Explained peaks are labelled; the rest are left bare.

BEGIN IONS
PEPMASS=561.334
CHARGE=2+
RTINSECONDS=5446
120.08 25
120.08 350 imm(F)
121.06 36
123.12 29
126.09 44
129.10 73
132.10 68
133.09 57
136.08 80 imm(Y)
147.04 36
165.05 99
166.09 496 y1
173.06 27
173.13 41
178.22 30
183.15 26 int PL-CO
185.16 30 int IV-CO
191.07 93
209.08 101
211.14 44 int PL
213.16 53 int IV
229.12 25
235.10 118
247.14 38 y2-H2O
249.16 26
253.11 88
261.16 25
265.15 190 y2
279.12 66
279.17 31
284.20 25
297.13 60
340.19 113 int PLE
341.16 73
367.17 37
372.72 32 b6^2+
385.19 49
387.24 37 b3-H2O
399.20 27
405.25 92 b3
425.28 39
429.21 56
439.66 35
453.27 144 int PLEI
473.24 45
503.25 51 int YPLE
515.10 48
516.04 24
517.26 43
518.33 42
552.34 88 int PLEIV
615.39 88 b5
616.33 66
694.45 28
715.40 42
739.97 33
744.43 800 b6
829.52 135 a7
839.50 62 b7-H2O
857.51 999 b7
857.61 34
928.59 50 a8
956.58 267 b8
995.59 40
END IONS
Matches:
  KLYPLEIVF (near certain, 99%)
Modifications: none; Molecular formula: C57H88N10O13; Calculated monoisotopic mass: 1120.6532 Da; Intensity explained: 68%; Bonds covered: 5 of 8; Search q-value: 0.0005; Taxon: Homo sapiens

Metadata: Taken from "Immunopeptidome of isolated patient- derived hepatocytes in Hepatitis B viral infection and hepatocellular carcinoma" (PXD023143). In terms of species, the sample is from Homo sapiens. Sample details: extract: HLA-I bound peptides (immunoprecipitation). Digestion enzyme: none used. Acquisition details: instrument Orbitrap Fusion Lumos, fragmentation HCD.